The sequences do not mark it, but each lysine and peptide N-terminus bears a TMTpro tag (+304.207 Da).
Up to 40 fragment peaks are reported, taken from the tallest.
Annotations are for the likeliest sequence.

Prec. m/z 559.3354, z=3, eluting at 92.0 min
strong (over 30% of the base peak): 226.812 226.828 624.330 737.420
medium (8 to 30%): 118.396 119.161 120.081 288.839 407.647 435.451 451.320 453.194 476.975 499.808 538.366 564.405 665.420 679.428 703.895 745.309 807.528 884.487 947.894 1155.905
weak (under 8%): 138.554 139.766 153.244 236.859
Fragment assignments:
- 120.081: F immonium
- 451.320: y(1)
- 564.405: y(2)
- 624.330: b(3)
- 679.428: y(3)
- 737.420: b(4)
- 884.487: b(5)
Call: GFDIFLDLK (confident)
Modified residues: only the fixed ones
Elemental formula: C68[13C]14H128N12[15N]4O20
Mass error: +0.1 ppm
Intensity explained: 40%
Measured neutral mass: 1674.984 Da
Residues the ladder does not order: G1-D3

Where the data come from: Enzyme used for proteolysis: trypsin. MS instrument: Orbitrap Fusion Lumos.